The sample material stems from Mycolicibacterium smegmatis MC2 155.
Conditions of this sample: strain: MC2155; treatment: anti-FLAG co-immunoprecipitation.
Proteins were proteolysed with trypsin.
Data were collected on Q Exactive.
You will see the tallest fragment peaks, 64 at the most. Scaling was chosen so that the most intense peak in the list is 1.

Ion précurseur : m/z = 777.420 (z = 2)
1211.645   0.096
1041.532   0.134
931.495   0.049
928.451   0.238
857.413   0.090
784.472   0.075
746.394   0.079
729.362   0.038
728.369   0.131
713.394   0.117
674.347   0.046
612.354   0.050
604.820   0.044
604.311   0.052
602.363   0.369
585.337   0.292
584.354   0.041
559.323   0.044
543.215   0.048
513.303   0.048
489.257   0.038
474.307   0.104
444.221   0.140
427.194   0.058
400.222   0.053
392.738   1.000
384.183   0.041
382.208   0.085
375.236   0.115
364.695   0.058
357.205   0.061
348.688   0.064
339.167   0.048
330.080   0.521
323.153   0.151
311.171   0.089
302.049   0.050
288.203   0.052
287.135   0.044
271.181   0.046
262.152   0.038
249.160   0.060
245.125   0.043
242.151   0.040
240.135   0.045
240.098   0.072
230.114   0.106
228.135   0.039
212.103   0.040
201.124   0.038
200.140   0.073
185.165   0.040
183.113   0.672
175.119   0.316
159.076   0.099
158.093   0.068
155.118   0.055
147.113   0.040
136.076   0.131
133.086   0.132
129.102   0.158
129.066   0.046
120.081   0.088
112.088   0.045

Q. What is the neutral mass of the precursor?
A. It is 1552.825 Da, since (m/z − 1.00728) × 2 gives that value.

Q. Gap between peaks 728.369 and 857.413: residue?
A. gap=129.044; residue=glutamate (E); residue mass=129.043

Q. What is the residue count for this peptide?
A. 16 amino acid residues.

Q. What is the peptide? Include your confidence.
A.
- SAALGLIAEGVQPGDR (prob. 99%)

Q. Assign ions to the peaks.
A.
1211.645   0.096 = y12
1041.532   0.134 = y10
931.495   0.049 = none
928.451   0.238 = y9
857.413   0.090 = y8
784.472   0.075 = none
746.394   0.079 = none
729.362   0.038 = none
728.369   0.131 = y7
713.394   0.117 = none
674.347   0.046 = none
612.354   0.050 = none
604.820   0.044 = none
604.311   0.052 = none
602.363   0.369 = none
585.337   0.292 = none
584.354   0.041 = none
559.323   0.044 = none
543.215   0.048 = none
513.303   0.048 = b6
489.257   0.038 = none
474.307   0.104 = none
444.221   0.140 = y4
427.194   0.058 = y4-NH3
400.222   0.053 = b5
392.738   1.000 = none
384.183   0.041 = none
382.208   0.085 = b5-H2O
375.236   0.115 = none
364.695   0.058 = none
357.205   0.061 = none
348.688   0.064 = none
339.167   0.048 = none
330.080   0.521 = none
323.153   0.151 = none
311.171   0.089 = none
302.049   0.050 = none
288.203   0.052 = none
287.135   0.044 = none
271.181   0.046 = none
262.152   0.038 = none
249.160   0.060 = none
245.125   0.043 = none
242.151   0.040 = int(ALG)
240.135   0.045 = none
240.098   0.072 = none
230.114   0.106 = b3
228.135   0.039 = none
212.103   0.040 = b3-H2O
201.124   0.038 = none
200.140   0.073 = none
185.165   0.040 = none
183.113   0.672 = none
175.119   0.316 = y1
159.076   0.099 = b2
158.093   0.068 = y1-NH3
155.118   0.055 = none
147.113   0.040 = none
136.076   0.131 = none
133.086   0.132 = none
129.102   0.158 = none
129.066   0.046 = none
120.081   0.088 = none
112.088   0.045 = R-NH3 immonium

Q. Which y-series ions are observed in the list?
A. y1, y4, y7, y8, y9, y10 and y12.

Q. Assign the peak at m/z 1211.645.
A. m/z 1211.645 represents y12, namely the last 12 residues (GLIAEGVQPGDR), charge 1+.

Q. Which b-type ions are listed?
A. b2, b3, b5 and b6.

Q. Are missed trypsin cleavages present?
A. Count: 0.